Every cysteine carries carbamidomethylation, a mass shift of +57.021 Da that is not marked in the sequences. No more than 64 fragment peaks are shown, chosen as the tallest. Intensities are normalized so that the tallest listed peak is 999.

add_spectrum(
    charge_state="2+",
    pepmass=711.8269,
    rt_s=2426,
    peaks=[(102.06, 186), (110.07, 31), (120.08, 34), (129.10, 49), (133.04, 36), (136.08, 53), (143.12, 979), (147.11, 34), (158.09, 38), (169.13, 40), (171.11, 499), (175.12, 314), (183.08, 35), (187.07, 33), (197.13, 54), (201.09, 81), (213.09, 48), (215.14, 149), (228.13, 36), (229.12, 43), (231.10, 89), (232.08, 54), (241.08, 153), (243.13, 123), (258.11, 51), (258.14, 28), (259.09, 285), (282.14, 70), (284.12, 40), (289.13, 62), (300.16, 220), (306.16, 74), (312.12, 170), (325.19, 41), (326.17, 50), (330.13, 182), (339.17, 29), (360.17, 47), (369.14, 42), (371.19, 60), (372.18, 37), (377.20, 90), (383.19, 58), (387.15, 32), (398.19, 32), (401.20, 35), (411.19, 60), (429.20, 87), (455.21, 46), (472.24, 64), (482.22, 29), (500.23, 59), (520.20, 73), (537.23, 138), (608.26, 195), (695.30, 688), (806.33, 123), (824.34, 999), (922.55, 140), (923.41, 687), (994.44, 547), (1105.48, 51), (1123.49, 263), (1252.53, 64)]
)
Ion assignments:
y1 +R: 175.12
y2 +M: 306.16
y3 +A: 377.20
y4 +C: 537.23
y5 +A: 608.26
y6 +S: 695.30
y7 +E: 824.34
y8 +V: 923.41
y9 +A: 994.44
y10 +E: 1123.49
y11 +E: 1252.53
b2 +GL: 171.11
b3 +E: 300.16
b4 +E: 429.20
b5 +A: 500.23
y1-NH3: 158.09
y2-NH3: 289.13
y3-NH3: 360.17
y4-NH3: 520.20
y7-H2O: 806.33
y10-H2O: 1105.48
b3-H2O: 282.14
b4-H2O: 411.19
b5-H2O: 482.22
a2: 143.12
a4: 401.20
a5: 472.24
int EA-H2O: 183.08
int EA: 201.09
int LE-CO: 215.14
int VE: 229.12
int EE-CO: 231.10
int AC: 232.08
int EE-H2O: 241.08
int LE: 243.13
int EE: 259.09
int EEA-H2O: 312.12
int EEA: 330.13
int LEE: 372.18
imm(E): 102.06
imm(C(cam)): 133.04
Call: GLEEAVESACAMR (confidence 0.99)
Modifications: only the fixed ones | Molecular formula: C56H95N17O22S2 | Calculated monoisotopic mass: 1421.6279 Da | Precursor error: +8.0 ppm | Backbone bonds with an ion: 11 of 12 | Taxon: Homo sapiens | Measured neutral mass: 1421.639 Da | Order not fixed by the main ion series: G1-L2

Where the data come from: This sample is of Homo sapiens origin. Fragmentation by HCD.